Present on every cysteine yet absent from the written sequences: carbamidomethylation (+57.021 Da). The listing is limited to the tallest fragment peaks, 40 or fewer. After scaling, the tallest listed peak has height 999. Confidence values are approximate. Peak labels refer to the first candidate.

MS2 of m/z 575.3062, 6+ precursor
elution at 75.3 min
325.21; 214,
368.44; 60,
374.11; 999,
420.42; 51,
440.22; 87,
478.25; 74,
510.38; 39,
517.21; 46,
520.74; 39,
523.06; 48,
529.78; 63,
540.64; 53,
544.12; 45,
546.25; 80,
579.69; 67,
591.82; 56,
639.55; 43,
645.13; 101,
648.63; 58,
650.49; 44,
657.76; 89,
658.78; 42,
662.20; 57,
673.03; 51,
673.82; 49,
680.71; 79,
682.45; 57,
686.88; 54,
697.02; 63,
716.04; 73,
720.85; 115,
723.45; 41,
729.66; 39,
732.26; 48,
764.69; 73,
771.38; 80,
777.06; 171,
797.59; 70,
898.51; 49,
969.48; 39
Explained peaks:
b7++	374.11
b22+++	777.06
y19+++	720.85
b12++	645.13
y5+	682.45
Rank 1: DGMKARSNVVVMAATNRPNSIDPALRRFGRF (90%)
Modified residues: none | Chemical formula: C147H244N50O42S2 | Error: -0.0 ppm | Backbone bonds with an ion: 4 of 30 | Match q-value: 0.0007 | Source protein: Cell division cycle protein 48 (cdc48, Q9P3A7) | Position in protein: 353-383 | Organism: Schizosaccharomyces pombe | Precursor neutral mass: 3445.794 Da

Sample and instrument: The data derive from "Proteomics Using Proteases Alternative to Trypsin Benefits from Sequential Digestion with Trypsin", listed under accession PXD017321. Derived from Schizosaccharomyces pombe OY26. Experimental condition: strain: oy26; material: whole cell lysate; extract: in-gel digest with AspN. The proteins had been digested by Asp-N. Fragment spectra were generated by CID and measured on LTQ Orbitrap Elite. MS2 resolution: low (0.5 m/z tolerance).